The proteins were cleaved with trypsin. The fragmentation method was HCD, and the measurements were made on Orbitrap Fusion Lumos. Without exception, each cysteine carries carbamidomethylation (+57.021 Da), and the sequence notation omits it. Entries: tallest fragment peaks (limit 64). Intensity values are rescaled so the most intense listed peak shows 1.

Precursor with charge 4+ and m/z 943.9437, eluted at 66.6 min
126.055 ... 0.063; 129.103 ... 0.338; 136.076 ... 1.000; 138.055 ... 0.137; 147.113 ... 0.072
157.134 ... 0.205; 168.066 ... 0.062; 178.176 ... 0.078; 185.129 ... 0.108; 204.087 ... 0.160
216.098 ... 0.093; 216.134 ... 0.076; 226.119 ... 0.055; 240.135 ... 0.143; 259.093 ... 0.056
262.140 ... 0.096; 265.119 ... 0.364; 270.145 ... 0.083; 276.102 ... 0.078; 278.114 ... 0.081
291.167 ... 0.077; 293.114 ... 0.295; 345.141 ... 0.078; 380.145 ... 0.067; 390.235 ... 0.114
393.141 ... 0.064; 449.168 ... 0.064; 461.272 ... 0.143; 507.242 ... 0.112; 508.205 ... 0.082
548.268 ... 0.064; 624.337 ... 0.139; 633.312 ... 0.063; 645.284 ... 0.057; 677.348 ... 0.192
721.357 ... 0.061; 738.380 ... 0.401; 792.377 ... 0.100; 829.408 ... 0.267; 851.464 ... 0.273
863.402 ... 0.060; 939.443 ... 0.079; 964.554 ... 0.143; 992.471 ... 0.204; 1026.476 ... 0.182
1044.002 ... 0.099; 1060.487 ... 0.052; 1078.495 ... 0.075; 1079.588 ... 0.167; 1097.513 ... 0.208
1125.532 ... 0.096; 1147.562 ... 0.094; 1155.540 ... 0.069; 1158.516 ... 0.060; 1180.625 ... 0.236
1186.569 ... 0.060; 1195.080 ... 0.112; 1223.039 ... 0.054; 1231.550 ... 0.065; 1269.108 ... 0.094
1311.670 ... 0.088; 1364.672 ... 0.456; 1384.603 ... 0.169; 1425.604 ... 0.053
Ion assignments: 147.113: y1 +K | 262.140: y2 +D | 390.235: y3 +K | 461.272: y4 +A | 624.337: y5 +Y | 738.380: y6 +N | 851.464: y7 +I | 964.554: y8 +L | 1180.625: y10 +TD | 1311.670: y11 +M | 1195.080: y21(2+) | 185.129: b2 +AI | 829.408: b8 | 992.471: b9 +Y | 1155.540: b10 +Y | 1384.603: b12 +ND | 1231.550: b22(2+) | 129.103: y1-18 | 721.357: y6-17 | 1186.569: y21-17(2+) | 1158.516: b21-18(2+) | 1223.039: b22-17(2+) | 157.134: a2 | 939.443: parent-18(4+) | 216.098: int(TN) | 278.114: int(YN) | 345.141: int(ESQ) | 393.141: int(NDY) | 633.312: int(PNGNHL) | 136.076: immonium Y
Proposed sequence: AIEKGTNDYYNDPNGNHLTESQMTDLINYAKDK (99%)
Mods: none
Monoisotopic mass: 3771.7322 Da
Intensity explained: 55%
Bonds covered: 15 of 32
Neutral mass: 3771.746 Da
Order not fixed by the main ion series: A1-I2, E3-D8, N11-D12, P13-Q22, T24-D25